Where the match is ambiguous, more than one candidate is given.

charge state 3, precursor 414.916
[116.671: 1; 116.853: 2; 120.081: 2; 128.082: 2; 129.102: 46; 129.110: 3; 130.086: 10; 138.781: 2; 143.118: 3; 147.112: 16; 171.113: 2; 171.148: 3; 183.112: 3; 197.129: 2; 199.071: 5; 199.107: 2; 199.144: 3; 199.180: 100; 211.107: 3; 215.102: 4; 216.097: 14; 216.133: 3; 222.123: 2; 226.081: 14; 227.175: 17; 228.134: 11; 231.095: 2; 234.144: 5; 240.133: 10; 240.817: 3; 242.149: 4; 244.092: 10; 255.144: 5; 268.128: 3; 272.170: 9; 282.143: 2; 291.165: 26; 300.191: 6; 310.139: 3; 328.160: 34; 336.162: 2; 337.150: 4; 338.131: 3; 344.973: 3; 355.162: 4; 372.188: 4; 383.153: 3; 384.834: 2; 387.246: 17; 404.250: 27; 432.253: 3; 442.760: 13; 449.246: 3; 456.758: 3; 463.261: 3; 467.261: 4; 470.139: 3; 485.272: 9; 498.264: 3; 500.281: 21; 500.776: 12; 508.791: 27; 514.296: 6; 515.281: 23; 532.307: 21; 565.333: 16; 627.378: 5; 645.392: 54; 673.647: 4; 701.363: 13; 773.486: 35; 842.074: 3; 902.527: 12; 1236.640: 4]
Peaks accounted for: {"645.392": "y6", "129.102": "y1-H2O", "773.486": "y7", "404.250": "y4", "291.165": "y3", "515.281": "y5-NH3", "532.307": "y5", "387.246": "y7^2", "147.112": "y1", "226.081": "b2-NH3", "130.086": "y1-NH3", "514.296": "y5-H2O", "627.378": "y6-H2O", "234.144": "y2", "216.133": "y2-H2O"}
Potential peptides:
- QNARKIQIGSK 0.90
Chemical formula: C52H95N19O16 | Monoisotopic mass: 1241.7204 Da | Intensity explained: 40% | Protein match: Peptide chain release factor 1-like, mitochondrial (MTRF1L, Q9UGC7) | Location: 308-318 | Taxon: Homo sapiens | Measured neutral mass: 1241.726 Da | Residues the ladder does not order: Q1-R4

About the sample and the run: Sample: Homo sapiens. The protease used was trypsin. Fragmentation | HCD.